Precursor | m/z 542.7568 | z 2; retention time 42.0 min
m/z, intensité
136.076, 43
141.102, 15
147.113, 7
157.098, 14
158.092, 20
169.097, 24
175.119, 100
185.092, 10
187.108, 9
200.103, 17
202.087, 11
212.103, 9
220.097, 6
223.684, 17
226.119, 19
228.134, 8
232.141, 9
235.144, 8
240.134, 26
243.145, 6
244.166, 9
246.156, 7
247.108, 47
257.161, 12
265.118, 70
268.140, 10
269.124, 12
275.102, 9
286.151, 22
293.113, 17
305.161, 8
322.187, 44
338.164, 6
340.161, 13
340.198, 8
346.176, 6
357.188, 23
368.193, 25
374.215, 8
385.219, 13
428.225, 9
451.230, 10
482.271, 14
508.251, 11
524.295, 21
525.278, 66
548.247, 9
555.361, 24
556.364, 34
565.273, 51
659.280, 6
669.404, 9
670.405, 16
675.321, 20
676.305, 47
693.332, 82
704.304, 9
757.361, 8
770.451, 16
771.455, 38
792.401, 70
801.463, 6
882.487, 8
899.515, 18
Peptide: EYVQNEFR
Match probability: 0.99
Modifications: none; Elemental formula: C48H69N13O16; Mass error: +0.5 ppm; Backbone bonds with an ion: 6 of 7; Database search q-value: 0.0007; Protein match: [fructose-bisphosphate aldolase]-lysine N-methyltransferase (KK1_041335, A0A151R4K2); Observed mass: 1083.499 Da; Stretches of unproven order: E1-Y2
Interpreted peaks:
m/z 136.076: immonium Y
m/z 158.092: y1-NH3
m/z 175.119: y1
m/z 228.134: int(VQ)
m/z 265.118: a2
m/z 275.102: b2-H2O
m/z 293.113: b2
m/z 305.161: y2-NH3
m/z 322.187: y2
m/z 338.164: y5-H2O²⁺
m/z 451.230: y3
m/z 548.247: y4-NH3
m/z 565.273: y4
m/z 675.321: y5-H2O
m/z 676.305: y5-NH3
m/z 693.332: y5
m/z 792.401: y6

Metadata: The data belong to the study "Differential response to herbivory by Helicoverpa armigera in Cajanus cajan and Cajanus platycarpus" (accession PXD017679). organism=Cajanus cajan. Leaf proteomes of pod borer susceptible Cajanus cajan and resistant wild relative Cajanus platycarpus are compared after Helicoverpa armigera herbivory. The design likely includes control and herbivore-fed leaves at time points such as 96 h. Experimental condition: material: leaf. The protease used was trypsin. Recorded on Q Exactive HF.